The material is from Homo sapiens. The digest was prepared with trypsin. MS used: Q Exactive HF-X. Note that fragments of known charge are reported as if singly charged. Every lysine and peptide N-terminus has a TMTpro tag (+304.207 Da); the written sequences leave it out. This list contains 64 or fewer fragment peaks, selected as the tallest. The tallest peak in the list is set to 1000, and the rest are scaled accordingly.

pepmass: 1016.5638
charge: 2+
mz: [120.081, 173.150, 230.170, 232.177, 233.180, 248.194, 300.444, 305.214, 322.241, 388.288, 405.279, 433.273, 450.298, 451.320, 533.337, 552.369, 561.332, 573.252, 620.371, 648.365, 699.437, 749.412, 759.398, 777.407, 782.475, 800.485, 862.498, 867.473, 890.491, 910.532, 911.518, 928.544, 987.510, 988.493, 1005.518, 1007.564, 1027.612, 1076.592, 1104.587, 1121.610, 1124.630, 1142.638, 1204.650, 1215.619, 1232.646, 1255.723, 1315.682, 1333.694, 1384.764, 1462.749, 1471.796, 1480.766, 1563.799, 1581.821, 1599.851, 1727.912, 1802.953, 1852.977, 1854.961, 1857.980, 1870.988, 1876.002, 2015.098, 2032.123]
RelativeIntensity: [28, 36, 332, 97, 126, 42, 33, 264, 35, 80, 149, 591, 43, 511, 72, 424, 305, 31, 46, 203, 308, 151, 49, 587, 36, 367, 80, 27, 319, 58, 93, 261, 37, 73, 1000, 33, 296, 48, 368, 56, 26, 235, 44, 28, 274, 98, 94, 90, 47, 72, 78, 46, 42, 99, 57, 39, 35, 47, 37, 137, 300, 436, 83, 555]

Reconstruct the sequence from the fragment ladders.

Given a precursor m/z of 1016.5638 and a charge of 2+, the neutral mass equals 2031.113 Da.

y ions: C-terminus first, starting mass water plus a proton (19.018):
y1 451.320: +432.302 = K(+304.21)
y2 552.369: +101.049 = T
y3 699.437: +147.068 = F
y4 800.485: +101.048 = T
y5 928.544: +128.059 = Q
y6 1027.612: +99.068 = V
y7 1142.638: +115.026 = D
y8 1255.723: +113.085 = L/I
y9 1384.764: +129.041 = E
y10 1471.796: +87.032 = S
y11 1599.851: +128.055 = Q
From the last y ion to the whole peptide (MH+): 432.27 = Q with the terminal +304.21

Starting from a proton (1.007), the b series reads from the N-terminus:
b1 433.273: +432.266 = Q with the terminal +304.21
b2 561.332: +128.059 = Q
b3 648.365: +87.033 = S
b4 777.407: +129.042 = E
b5 890.491: +113.084 = L/I
b6 1005.518: +115.027 = D
b7 1104.587: +99.069 = V
b8 1232.646: +128.059 = Q
b9 1333.694: +101.048 = T
b10 1480.766: +147.072 = F
b11 1581.821: +101.055 = T
Last b -> MH+ - H2O (whole peptide): 432.29 = K(+304.21)

The peptide assignment is QQSEIDVQTFTK, for which the calculated mass is 2031.113 Da. Telling L from I takes more than these masses.

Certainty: confident, 99%
Labelled peaks: [(120.081, "immonium F"), (305.214, "intact tag"), (405.279, "a1"), (433.273, "b1"), (451.320, "y1"), (533.337, "a2"), (552.369, "y2"), (561.332, "b2"), (620.371, "a3"), (648.365, "b3"), (699.437, "y3"), (749.412, "a4"), (759.398, "b4-H2O"), (777.407, "b4"), (782.475, "y4-H2O"), (800.485, "y4"), (862.498, "a5"), (890.491, "b5"), (910.532, "y5-H2O"), (911.518, "y5-NH3"), (928.544, "y5"), (987.510, "b6-H2O"), (988.493, "b6-NH3"), (1005.518, "b6"), (1007.564, "precursor-H2O++"), (1027.612, "y6"), (1076.592, "a7"), (1104.587, "b7"), (1124.630, "y7-H2O"), (1142.638, "y7"), (1204.650, "a8"), (1215.619, "b8-NH3"), (1232.646, "b8"), (1255.723, "y8"), (1315.682, "b9-H2O"), (1333.694, "b9"), (1384.764, "y9"), (1462.749, "b10-H2O"), (1471.796, "y10"), (1480.766, "b10"), (1563.799, "b11-H2O"), (1581.821, "b11"), (1599.851, "y11"), (2032.123, "precursor")]